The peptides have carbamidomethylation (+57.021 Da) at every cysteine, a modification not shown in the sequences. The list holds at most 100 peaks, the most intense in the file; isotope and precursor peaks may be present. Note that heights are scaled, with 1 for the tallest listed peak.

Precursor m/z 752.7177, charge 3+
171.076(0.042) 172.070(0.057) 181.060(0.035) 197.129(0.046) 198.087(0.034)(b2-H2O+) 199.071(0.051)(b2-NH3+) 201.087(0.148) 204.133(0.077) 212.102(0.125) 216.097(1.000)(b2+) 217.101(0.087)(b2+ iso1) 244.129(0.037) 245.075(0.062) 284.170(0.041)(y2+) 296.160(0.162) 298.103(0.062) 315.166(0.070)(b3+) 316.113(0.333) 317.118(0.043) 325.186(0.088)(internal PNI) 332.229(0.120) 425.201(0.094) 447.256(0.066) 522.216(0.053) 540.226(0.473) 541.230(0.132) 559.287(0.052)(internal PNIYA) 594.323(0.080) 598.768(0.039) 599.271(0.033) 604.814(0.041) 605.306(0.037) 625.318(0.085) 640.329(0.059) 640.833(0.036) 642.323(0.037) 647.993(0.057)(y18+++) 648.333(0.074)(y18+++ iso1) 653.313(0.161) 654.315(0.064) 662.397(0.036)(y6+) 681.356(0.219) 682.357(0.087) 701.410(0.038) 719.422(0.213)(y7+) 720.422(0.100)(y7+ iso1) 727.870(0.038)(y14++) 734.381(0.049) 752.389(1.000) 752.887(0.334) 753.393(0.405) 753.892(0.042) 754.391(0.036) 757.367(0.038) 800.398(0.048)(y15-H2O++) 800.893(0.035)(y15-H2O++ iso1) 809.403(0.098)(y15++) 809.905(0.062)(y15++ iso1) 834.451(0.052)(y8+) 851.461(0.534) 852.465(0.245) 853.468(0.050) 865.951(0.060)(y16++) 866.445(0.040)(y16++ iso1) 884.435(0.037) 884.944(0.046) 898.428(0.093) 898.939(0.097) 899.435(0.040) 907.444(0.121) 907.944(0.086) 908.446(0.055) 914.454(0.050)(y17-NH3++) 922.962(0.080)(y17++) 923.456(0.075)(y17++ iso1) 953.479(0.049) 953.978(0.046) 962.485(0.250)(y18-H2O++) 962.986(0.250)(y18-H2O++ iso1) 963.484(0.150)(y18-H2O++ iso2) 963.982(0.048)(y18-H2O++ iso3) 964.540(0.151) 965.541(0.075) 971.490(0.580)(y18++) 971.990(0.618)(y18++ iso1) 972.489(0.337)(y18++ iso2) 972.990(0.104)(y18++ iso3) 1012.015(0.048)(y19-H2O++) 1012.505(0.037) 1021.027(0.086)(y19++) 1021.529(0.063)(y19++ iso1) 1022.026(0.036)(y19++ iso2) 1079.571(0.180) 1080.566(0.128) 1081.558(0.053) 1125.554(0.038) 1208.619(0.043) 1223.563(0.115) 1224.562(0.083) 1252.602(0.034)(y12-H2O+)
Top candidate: TNVPNIYAIGDIIDGPPLAHK with a potassium ion in place of a proton (+37.956 Da) (unlocalised)
ID confidence: good
Precursor neutral mass: 2255.131 Da

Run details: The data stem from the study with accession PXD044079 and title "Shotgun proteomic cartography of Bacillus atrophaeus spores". The sample was sourced from Bacillus atrophaeus ATCC 9372. Protease used: trypsin. What were the spectra measured on? Q Exactive HF.